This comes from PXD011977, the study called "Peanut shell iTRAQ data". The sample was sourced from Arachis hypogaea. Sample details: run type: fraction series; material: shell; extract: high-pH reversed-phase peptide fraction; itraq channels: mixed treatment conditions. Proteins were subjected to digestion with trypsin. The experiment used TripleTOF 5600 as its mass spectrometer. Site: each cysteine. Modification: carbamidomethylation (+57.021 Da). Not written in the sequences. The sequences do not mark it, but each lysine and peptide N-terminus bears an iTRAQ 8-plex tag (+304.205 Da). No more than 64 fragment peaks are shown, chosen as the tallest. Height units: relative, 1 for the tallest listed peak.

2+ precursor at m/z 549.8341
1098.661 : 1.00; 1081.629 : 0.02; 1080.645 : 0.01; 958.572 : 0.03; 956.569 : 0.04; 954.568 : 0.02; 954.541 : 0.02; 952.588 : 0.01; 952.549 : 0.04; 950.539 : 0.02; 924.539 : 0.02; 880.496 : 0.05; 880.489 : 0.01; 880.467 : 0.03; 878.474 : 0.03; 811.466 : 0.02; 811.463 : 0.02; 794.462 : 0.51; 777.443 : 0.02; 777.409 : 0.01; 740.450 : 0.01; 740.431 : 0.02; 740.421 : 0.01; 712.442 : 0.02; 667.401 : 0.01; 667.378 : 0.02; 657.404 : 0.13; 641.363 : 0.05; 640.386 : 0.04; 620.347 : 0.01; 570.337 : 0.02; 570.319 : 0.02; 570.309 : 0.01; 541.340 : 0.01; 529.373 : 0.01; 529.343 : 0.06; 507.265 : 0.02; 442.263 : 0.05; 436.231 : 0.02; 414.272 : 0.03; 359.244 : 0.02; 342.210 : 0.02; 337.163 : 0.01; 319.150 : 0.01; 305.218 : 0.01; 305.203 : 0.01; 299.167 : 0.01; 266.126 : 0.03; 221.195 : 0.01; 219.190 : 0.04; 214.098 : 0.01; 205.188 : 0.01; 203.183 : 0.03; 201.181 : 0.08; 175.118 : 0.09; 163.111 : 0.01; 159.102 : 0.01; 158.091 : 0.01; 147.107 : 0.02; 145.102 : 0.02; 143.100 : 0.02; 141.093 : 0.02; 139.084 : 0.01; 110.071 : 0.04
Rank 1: HQAVALR, probability 99%
Mods: only the fixed ones; Formula: C41[13C]7H83N16[15N]O12; Theoretical neutral mass: 1097.6612 Da; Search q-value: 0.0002; Measured neutral mass: 1097.654 Da
Fragment matches: {"110.07": "imm(H)", "158.09": "y1-NH3", "175.12": "y1", "342.21": "y3-NH3", "359.24": "y3", "414.27": "a1", "442.26": "b1", "529.34": "y5", "570.34": "b2", "640.39": "y6-NH3", "641.36": "b3", "657.40": "y6", "712.44": "a4", "740.43": "b4", "811.47": "b5", "924.54": "b6", "1098.66": "p"}